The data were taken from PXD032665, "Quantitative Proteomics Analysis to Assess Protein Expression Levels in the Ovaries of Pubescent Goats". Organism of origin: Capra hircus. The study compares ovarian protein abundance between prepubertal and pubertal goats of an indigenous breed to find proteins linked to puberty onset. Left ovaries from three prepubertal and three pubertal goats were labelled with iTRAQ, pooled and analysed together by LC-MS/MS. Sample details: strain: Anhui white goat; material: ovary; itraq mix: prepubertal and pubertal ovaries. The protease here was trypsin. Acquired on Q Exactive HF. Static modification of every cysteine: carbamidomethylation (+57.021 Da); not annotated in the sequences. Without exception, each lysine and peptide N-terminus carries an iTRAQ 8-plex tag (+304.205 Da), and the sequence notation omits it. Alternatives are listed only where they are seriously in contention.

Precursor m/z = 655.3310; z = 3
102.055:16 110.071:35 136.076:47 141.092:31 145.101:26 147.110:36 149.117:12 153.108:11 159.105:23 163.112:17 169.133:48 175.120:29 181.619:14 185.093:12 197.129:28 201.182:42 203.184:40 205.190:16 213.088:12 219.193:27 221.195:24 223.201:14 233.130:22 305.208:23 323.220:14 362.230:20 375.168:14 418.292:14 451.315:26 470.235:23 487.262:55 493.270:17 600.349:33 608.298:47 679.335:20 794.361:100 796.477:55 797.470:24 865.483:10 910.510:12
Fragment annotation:
- 794.361: b5
- 796.477: y7
- 487.262: y4
- 169.133: int PV-CO
- 608.298: b3
- 136.076: imm Y
- 600.349: y5
- 175.120: y1
- 197.129: int PV
- 470.235: y4-NH3
- 679.335: b4
- 362.230: b1
- 493.270: b2
- 375.168: int PYN
- 185.093: int DP-CO
- 910.510: y8
- 213.088: int DP
Proposed peptide: GMDADPYNPVLPTNR 0.99
Modifications: only the fixed ones
Formula: C78[13C]7H134N23[15N]O27S
Calculated monoisotopic mass: 1962.9776 Da
Matched intensity: 52%
Cleavages seen: 10 of 14
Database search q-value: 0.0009
Neutral mass: 1962.971 Da